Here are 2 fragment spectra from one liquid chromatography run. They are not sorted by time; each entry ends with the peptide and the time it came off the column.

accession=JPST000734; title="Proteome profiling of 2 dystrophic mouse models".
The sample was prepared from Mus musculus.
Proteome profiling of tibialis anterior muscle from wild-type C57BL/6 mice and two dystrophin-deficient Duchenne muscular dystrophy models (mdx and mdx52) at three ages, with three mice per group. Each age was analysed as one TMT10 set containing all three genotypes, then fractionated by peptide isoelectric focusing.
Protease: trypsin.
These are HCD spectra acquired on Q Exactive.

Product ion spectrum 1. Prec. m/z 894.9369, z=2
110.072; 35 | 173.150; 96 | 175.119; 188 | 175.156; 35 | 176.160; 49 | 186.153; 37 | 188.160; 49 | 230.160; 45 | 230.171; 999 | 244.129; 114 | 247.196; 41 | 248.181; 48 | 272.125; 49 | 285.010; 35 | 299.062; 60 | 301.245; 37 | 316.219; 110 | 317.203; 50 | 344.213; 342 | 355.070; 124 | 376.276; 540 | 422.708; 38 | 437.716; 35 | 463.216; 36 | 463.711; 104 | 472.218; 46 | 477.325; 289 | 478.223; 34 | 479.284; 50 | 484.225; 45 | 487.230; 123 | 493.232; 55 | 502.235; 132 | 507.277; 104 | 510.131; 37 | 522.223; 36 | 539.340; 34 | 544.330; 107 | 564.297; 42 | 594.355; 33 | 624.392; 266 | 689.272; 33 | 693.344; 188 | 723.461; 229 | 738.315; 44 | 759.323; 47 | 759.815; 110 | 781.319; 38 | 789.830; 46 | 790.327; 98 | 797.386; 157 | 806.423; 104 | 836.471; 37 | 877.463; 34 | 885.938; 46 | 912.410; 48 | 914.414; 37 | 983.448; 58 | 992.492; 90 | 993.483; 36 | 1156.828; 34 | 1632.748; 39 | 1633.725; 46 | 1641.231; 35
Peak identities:
230.17 → tag ion
376.28 → y1
344.21 → b1
477.33 → y2
693.34 → b4
797.39 → y4
316.22 → a1
806.42 → b5
507.28 → b2
992.49 → b7
983.45 → y6
479.28 → a2
912.41 → y5
885.94 → prec-H2O++
564.30 → b3
463.22 → YGEL internal
877.46 → b6
Top hit: [+229.1629]-NYGELADC[+57.0215]C[+57.0215]TK[+229.1629]
Confidence: confident
tR = 35.9 min

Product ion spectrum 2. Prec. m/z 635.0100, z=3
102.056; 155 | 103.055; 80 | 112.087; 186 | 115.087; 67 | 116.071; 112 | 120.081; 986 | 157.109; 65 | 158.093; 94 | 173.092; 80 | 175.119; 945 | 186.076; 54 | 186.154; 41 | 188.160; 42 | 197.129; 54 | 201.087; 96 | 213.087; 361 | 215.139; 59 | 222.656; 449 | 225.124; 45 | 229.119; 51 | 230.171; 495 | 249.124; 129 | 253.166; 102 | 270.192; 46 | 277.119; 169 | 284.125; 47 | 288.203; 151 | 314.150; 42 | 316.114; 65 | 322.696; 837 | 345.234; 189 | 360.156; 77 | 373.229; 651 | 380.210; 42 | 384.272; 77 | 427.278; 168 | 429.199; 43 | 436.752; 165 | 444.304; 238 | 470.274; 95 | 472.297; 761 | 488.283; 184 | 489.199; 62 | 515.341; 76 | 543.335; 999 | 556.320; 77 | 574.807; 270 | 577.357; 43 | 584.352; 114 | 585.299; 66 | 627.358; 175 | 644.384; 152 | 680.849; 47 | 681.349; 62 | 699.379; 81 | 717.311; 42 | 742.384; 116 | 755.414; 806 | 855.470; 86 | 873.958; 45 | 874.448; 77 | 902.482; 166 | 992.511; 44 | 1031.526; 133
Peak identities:
543.34 → b3
120.08 → imm F
175.12 → y1
322.70 → y5++
755.41 → b5
472.30 → b2
373.23 → b1
230.17 → tag ion
222.66 → y3++
213.09 → PD internal
574.81 → y9++
444.30 → y3
345.23 → a1
112.09 → imm R-NH3
627.36 → y5-NH3
277.12 → FE internal
427.28 → y3-NH3
902.48 → b6
436.75 → y7++
102.06 → imm E
644.38 → y5
1031.53 → b7
249.12 → FE-CO internal
742.38 → y6-NH3
201.09 → AE internal
470.27 → AELR internal
158.09 → y1-NH3
855.47 → y7-NH3
173.09 → AE-CO internal
556.32 → y4-NH3
360.16 → PDF internal
515.34 → a3
157.11 → y1-H2O
316.11 → DAE internal
681.35 → y11++ isotope
489.20 → PDFE internal
229.12 → LD internal
680.85 → y11++
284.13 → APD internal
270.19 → LR internal
429.20 → ELDA internal
717.31 → PDFELD internal
380.21 → y6++
Top hit: [+229.1629]-E[+14.0157]VAPDFELDAELRR
Confidence: fairly confident
tR = 49.0 min